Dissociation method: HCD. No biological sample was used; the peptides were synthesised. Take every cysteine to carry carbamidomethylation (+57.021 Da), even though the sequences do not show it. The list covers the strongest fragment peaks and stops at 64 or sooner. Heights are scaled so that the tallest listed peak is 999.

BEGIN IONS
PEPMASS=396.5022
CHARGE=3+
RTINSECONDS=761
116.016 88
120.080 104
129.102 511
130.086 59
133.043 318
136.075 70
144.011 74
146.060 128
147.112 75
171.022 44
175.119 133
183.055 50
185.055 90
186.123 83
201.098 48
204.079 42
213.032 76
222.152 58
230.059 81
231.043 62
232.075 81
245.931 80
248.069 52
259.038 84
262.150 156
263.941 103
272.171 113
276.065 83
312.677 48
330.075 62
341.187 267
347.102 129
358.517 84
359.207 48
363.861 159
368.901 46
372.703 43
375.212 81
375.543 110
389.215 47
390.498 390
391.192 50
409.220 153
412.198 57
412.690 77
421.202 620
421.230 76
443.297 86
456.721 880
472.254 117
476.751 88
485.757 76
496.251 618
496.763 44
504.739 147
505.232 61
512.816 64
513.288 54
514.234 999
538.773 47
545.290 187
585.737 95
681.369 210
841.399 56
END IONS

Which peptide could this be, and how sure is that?
CDACGKSFSR
ID confidence: 99%

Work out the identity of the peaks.
- 514.234: y9²⁺
- 456.721: y8²⁺
- 421.202: y7²⁺
- 496.251: y4
- 390.498: p-H2O³⁺
- 133.043: a1
- 341.187: y6²⁺
- 681.369: y6
- 262.150: y2
- 409.220: y3
- 175.119: y1
- 347.102: b3
- 120.080: imm(F)
- 276.065: b2
- 186.123: int GK
- 232.075: int AC
- 412.690: y7-NH3²⁺
- 505.232: y9-H2O²⁺
- 412.198: y7-H2O²⁺
- 841.399: y7
- 248.069: a2
- 312.677: y5²⁺
- 204.079: int AC-CO

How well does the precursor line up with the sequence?
The theoretical m/z is 396.5026, which gives an error of -1.0 ppm.

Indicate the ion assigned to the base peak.
The peak at m/z 514.234 is assigned to y9²⁺, which represents the last 9 residues (DACGKSFSR), charge 2+.